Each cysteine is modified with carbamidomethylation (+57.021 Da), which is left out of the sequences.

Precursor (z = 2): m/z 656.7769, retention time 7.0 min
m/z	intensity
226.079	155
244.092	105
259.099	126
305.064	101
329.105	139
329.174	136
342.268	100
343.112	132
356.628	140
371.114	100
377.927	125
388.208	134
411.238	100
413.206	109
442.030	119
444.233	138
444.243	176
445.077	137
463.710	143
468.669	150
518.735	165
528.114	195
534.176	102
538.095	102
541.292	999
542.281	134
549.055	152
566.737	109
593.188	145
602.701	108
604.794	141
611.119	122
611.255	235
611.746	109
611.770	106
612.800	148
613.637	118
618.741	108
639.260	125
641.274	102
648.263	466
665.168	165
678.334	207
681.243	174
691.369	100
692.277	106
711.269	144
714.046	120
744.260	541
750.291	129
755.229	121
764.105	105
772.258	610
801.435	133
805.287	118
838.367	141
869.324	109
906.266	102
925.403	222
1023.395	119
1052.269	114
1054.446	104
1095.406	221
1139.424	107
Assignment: SGNESCHPPEAK, 75%
Measured neutral mass: 1311.539 Da
Interpreted peaks:
226.079	155	n/a
244.092	105	n/a
259.099	126	b3
305.064	101	n/a
329.105	139	n/a
329.174	136	y3-H2O
342.268	100	n/a
343.112	132	n/a
356.628	140	n/a
371.114	100	b4-NH3
377.927	125	n/a
388.208	134	n/a
411.238	100	n/a
413.206	109	n/a
442.030	119	n/a
444.233	138	n/a
444.243	176	y4
445.077	137	n/a
463.710	143	n/a
468.669	150	n/a
518.735	165	y9-H2O(2+)
528.114	195	n/a
534.176	102	n/a
538.095	102	n/a
541.292	999	y5
542.281	134	n/a
549.055	152	n/a
566.737	109	n/a
593.188	145	n/a
602.701	108	n/a
604.794	141	n/a
611.119	122	n/a
611.255	235	n/a
611.746	109	n/a
611.770	106	n/a
612.800	148	n/a
613.637	118	n/a
618.741	108	n/a
639.260	125	n/a
641.274	102	n/a
648.263	466	parent-NH3(2+)
665.168	165	n/a
678.334	207	n/a
681.243	174	n/a
691.369	100	n/a
692.277	106	n/a
711.269	144	n/a
714.046	120	n/a
744.260	541	a7
750.291	129	n/a
755.229	121	b7-NH3
764.105	105	n/a
772.258	610	b7
801.435	133	n/a
805.287	118	n/a
838.367	141	y7
869.324	109	b8
906.266	102	n/a
925.403	222	y8
1023.395	119	n/a
1052.269	114	n/a
1054.446	104	y9
1095.406	221	b10
1139.424	107	n/a

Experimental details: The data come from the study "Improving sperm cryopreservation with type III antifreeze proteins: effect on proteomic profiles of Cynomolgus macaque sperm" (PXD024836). The sample: organism: Macaca fascicularis; material: sperm. Protease for the digest: trypsin. The mass spectrometer used for acquisition was timsTOF Pro.